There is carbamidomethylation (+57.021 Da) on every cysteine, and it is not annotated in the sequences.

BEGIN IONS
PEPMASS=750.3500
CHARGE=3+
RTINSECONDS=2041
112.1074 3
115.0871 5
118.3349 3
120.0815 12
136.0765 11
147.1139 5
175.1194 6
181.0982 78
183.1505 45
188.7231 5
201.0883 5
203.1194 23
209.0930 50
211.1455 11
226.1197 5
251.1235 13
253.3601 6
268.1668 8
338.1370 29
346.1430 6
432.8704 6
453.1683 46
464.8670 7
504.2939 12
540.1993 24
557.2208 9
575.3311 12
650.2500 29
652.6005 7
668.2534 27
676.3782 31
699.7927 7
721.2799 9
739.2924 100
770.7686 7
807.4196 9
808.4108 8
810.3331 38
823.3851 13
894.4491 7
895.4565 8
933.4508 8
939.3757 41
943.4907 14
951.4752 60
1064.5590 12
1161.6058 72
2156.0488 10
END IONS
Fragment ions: 147.1139 = y1; 183.1505 = PI-CO internal; 201.0883 = AE internal; 209.0930 = b2-H2O; 211.1455 = PI internal; 268.1668 = PIG internal; 338.1370 = b3-H2O; 453.1683 = b4-H2O; 504.2939 = y4; 540.1993 = b5-H2O; 557.2208 = PEDSQ internal; 575.3311 = y5; 668.2534 = b6-H2O; 676.3782 = y6; 739.2924 = b7-H2O; 807.4196 = y7; 810.3331 = b8-H2O; 894.4491 = y8; 895.4565 = y8 isotope; 939.3757 = b9-H2O; 951.4752 = y9; 1064.5590 = y10; 1161.6058 = y11
Peptide candidates: {"[Acetyl]-SPEDSQAAEMPIGSMTASNRK": "good"}
Monoisotopic mass: 2248.0100 Da
Mass error: +8.1 ppm
Species: Homo sapiens
Measured neutral mass: 2248.028 Da
Stretches of unproven order: S1-M10, S18-R20

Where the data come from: The sample originates from Homo sapiens. Enzyme used for proteolysis: trypsin. Fragment ions were generated by HCD.